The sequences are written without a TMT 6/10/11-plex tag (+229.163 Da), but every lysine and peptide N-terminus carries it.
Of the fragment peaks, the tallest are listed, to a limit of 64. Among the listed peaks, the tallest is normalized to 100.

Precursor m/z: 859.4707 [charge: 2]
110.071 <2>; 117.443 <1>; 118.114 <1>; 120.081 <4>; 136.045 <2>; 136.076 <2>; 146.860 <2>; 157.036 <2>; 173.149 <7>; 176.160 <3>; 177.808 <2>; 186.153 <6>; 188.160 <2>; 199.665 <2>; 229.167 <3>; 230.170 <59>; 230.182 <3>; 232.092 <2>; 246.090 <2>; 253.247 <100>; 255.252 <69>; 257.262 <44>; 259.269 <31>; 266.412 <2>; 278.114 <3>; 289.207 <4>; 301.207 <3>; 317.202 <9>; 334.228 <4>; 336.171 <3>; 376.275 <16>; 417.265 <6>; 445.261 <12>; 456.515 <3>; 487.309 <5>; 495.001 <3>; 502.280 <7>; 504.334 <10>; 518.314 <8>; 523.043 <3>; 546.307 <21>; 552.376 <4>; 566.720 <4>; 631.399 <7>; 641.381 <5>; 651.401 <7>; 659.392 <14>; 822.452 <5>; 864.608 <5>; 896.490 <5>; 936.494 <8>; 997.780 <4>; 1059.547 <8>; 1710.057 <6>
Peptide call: SQTIYNMFQK [0.99]
Modifications: only the fixed ones; Elemental formula: C72[13C]8H126N16[15N]2O21S; Precursor error: -0.4 ppm; Explained intensity: 39%; Protein match: AAA+ ATPase domain-containing protein (KIW84_070795, A0A9D4VH48); Position in protein: 283-292; Protein's organism: Pisum sativum; Precursor neutral mass: 1716.927 Da; Order not fixed by the main ion series: none
Fragment annotation: Imm-F at 120.081, Imm-Y at 136.076, whole tag at 230.170, a1+ at 289.207, b1+ at 317.202, y1+ at 376.275, a2+ at 417.265, b2+ at 445.261, y2-NH3+ at 487.309, y2+ at 504.334, a3+ at 518.314, b3+ at 546.307, a4+ at 631.399, b4-H2O+ at 641.381, y3+ at 651.401, b4+ at 659.392, b5+ at 822.452, y5+ at 896.490, b6+ at 936.494, y6+ at 1059.547

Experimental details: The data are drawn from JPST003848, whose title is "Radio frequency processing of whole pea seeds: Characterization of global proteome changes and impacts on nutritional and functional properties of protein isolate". The sample was taken from Lathyrus oleraceus subsp. oleraceus. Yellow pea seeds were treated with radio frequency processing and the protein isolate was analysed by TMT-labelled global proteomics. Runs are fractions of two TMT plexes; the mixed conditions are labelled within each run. Recorded for this sample: material: seed protein isolate. The protease here was trypsin. Instrument used: Q Exactive.